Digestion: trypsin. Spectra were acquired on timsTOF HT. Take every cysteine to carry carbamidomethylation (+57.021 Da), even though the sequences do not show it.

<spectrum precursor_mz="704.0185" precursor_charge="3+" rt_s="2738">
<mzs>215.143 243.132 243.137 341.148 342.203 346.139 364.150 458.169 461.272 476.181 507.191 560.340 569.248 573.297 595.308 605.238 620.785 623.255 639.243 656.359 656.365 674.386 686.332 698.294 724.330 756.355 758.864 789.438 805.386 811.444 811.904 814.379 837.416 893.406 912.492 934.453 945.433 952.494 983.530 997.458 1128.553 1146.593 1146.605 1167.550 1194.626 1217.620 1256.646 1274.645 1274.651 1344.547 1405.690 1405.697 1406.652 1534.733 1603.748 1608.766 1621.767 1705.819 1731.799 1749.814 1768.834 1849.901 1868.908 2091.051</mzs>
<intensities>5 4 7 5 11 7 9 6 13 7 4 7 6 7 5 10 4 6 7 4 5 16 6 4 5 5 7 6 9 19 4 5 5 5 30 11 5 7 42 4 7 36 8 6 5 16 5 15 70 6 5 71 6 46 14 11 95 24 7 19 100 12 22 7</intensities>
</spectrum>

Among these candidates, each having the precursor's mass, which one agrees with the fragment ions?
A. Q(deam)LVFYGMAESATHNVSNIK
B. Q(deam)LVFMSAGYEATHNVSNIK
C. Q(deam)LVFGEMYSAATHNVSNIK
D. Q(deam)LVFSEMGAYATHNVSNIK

D fits best. How many b and y ions does each candidate match? 11 for A, 11 for B, 11 for C and 17 for D.

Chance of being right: 98%
Identified fragments:
b2 243.132
b3 342.203
internal-FSE-H2O 346.139
internal-FSE 364.150
y4 461.272
y5 560.340
y6 674.386
y14-H2O++ 758.864
y7 811.444
b8 893.406
y8 912.492
y17++ 934.453
y9 983.530
y10 1146.593
y11 1217.620
y12-H2O 1256.646
y12 1274.651
y13 1405.690
y14 1534.733
y15-H2O 1603.748
y15 1621.767
y16 1768.834
y17-H2O 1849.901